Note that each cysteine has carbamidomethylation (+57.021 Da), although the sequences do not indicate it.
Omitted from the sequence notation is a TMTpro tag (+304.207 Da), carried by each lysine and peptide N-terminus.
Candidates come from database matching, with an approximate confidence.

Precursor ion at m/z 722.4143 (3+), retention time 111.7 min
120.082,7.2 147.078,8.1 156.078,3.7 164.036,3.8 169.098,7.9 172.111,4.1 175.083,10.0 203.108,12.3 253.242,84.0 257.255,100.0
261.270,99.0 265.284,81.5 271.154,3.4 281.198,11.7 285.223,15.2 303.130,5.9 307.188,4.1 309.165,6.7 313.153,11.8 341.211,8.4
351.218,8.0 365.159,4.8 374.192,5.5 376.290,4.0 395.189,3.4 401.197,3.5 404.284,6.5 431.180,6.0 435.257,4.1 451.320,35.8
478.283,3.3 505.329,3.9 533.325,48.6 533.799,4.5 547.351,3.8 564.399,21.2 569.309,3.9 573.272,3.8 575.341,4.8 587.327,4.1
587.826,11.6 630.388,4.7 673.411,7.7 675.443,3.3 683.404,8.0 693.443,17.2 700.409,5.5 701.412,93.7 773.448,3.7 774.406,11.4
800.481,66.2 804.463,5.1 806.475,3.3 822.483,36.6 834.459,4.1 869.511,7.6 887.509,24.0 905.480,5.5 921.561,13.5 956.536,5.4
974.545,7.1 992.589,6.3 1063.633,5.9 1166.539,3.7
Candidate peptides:
- VEPAVSSQAAVEELK (99%)
PTMs: only the fixed ones; Molecular formula: C83[13C]14H163N19[15N]4O31; Precursor mass error: -1.2 ppm; Intensity explained: 44%; Backbone bonds with an ion: 14 of 14; Neutral mass: 2164.221 Da; Order not fixed by the main ion series: none
Fragment ions: internal PA = 169.098, internal SSQ = 303.130, a(1) = 376.290, b(1) = 404.284, y(1) = 451.320, a(2) = 505.329, b(2) = 533.325, y(2) = 564.399, y(8)-NH3++ = 587.826, b(3) = 630.388, y(3)-H2O = 675.443, b(4)-H2O = 683.404, y(3) = 693.443, b(4) = 701.412, b(5) = 800.481, y(4)-H2O = 804.463, y(4) = 822.483, b(6)-H2O = 869.511, b(6) = 887.509, y(5) = 921.561, b(7)-H2O = 956.536, b(7) = 974.545, y(6) = 992.589, y(7) = 1063.633

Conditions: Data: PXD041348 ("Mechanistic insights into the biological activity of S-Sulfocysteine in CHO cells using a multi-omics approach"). Derived from Cricetulus griseus. Recorded for this sample: run type: fraction series; strain: CHO-K1 GS; material: cells; extract: tryptic peptides, high pH reversed-phase fraction; fraction: fraction 2. Digested with trypsin. Analysis was carried out on timsTOF Pro.